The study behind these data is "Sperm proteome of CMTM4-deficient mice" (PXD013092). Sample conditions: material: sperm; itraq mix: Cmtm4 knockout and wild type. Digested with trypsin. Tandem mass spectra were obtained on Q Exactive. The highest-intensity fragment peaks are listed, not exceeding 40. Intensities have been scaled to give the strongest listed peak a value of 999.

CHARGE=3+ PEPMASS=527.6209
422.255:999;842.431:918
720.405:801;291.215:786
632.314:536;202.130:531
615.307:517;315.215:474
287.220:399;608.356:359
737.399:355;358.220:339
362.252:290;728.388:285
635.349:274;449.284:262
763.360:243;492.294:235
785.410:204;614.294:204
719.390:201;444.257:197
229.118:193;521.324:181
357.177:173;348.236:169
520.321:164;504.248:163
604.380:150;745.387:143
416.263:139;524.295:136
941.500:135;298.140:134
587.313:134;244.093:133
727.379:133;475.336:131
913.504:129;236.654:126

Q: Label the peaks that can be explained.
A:
  291.215 y1
  422.255 y2
  521.324 y3
  608.356 y4
  737.399 y5
  504.248 b4
  745.387 b6
  719.390 y5-H2O
  614.294 b5-H2O
  727.379 b6-H2O
  357.177 internal-IDQ

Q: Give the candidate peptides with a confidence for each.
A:
* QFIDQLVESVMK(itraq4) 99%

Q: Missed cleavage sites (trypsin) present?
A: Count: 0.

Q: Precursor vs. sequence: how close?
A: The calculated m/z is 527.6207, so the error is +0.4 ppm.